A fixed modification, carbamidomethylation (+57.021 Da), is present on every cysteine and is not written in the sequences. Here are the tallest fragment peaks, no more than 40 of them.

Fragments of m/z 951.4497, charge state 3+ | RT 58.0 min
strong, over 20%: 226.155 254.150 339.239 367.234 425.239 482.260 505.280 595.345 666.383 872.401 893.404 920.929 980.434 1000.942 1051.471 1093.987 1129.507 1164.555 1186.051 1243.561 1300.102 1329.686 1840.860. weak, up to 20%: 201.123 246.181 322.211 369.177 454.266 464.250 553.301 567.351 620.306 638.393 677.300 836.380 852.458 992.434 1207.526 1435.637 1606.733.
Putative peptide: GPVLDIAWCPHNDNVIASGSEDCVVK
Estimated confidence: 0.99
Elemental formula: C122H190N34O41S2; Share of listed intensity explained: 90%; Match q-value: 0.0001; Protein: Coronin (PSYICH_LOCUS3193, A0A9P0CIT1); Organism: Psylliodes chrysocephalus; Residues whose order the peaks leave open: G1-V3, N12-V15, S20-E21, C23-V24, V25-K26
Marked peaks:
226.155 → a3
246.181 → y2
254.150 → b3
339.239 → a4
367.234 → b4
425.239 → internal-PVLD
454.266 → a5
464.250 → b5-H2O
482.260 → b5
505.280 → y4
567.351 → a6
595.345 → b6
620.306 → y5
666.383 → b7
677.300 → internal-PHNDNV
836.380 → y7
852.458 → b8
872.401 → y16^2
893.404 → y8
920.929 → y17^2
980.434 → y9
992.434 → y18-NH3^2
1000.942 → y18^2
1051.471 → y10
1093.987 → y19^2
1129.507 → y20^2
1164.555 → y11
1186.051 → y21^2
1243.561 → y22^2
1300.102 → y23^2
1606.733 → y15
1840.860 → y17

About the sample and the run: Derived from Psylliodes chrysocephalus. Sample conditions: material: whole body, adult females (pool of 4). Digestion: trypsin. The instrument in this experiment was Q Exactive; ions were fragmented by HCD.